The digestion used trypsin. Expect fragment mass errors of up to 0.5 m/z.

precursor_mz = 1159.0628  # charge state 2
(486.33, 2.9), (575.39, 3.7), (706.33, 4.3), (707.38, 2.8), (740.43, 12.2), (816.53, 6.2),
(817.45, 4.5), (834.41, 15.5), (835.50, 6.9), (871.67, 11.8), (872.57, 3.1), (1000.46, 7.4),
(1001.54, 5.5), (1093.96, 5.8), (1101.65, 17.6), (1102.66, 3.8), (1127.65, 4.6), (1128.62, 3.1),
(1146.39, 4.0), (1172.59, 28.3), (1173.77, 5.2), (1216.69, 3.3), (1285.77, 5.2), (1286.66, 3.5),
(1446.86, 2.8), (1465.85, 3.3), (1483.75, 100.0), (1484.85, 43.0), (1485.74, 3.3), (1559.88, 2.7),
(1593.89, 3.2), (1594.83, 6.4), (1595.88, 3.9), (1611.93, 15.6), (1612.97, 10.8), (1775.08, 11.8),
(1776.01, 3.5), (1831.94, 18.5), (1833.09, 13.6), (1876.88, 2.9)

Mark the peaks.
740.43 → y6
871.67 → y7
1000.46 → y8
1101.65 → y9
1172.59 → y10
1285.77 → y11
1483.75 → y13
1611.93 → y14
1775.08 → y15
1831.94 → y16
486.33 → b5
706.33 → b7
834.41 → b8
1216.69 → b12
1446.86 → b14
1465.85 → y13-H2O
1593.89 → y14-H2O
1594.83 → y14-NH3
816.53 → b8-H2O
1127.65 → b11-H2O
1559.88 → b15-H2O
835.50 → b8 13C
872.57 → y7 13C
1102.66 → y9 13C
1173.77 → y10 13C
1286.66 → y11 13C
1484.85 → y13 13C
1595.88 → y14-NH3 13C
1612.97 → y14 13C
1776.01 → y15 13C
1833.09 → y16 13C

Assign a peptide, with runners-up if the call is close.
MPSAVGYQPTLATEMGQLQER[+10.0083] (prob. 99%)

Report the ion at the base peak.
The signal at m/z 1483.75 is annotated y13: the last 13 residues (PTLATEMGQLQER), charge 1+.

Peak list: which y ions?
y6, y7, y8, y9, y10, y11, y13, y14, y15 and y16.

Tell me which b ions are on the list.
b5, b7, b8, b12 and b14.